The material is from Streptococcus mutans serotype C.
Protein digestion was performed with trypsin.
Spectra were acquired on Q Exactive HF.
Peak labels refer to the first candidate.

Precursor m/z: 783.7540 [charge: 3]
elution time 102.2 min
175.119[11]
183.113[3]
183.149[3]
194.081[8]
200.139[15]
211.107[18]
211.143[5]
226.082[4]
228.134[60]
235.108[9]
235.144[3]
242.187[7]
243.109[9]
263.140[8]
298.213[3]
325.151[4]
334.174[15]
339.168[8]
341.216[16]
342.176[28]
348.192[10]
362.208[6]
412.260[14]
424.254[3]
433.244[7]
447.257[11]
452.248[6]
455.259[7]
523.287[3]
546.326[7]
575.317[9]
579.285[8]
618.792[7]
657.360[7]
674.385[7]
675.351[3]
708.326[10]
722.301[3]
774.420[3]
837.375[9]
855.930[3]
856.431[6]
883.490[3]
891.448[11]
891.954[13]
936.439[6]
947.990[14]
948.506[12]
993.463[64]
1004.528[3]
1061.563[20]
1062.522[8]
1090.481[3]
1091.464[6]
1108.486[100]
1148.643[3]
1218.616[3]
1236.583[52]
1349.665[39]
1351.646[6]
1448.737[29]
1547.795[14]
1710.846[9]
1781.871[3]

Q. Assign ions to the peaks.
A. 175.119 y1 +R; 579.285 y4 +QFE; 708.326 y5 +E; 837.375 y6 +E; 936.439 y7 +V; 993.463 y8 +G; 1108.486 y9 +D; 1236.583 y10 +K; 618.792 y10(2+); 1349.665 y11 +L; 1448.737 y12 +V; 1547.795 y13 +V; 774.420 y13(2+); 1710.846 y14 +Y; 855.930 y14(2+); 1781.871 y15 +A; 891.448 y15(2+); 947.990 y16(2+) +L; 1004.528 y17(2+) +L; 1061.563 y18(2+) +N; 228.134 b2 +VQ; 342.176 b3 +N; 455.259 b4 +L; 1090.481 y9-H2O; 1091.464 y9-NH3; 211.107 b2-NH3; 325.151 b3-NH3; 883.490 b8-H2O; 200.139 a2; 235.108 int AY; 235.144 int YV-CO; 242.187 int LK; 243.109 int QN; 263.140 int YV; 298.213 int LLA; 334.174 int AYV; 341.216 int NLL; 348.192 int LAY; 362.208 int YVV; 433.244 int AYVV; 447.257 int LAYV; 856.431 y14(2+) iso1; 891.954 y15(2+) iso1

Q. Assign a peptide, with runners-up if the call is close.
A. VQNLLAYVVLKDGVEEQFER (99%)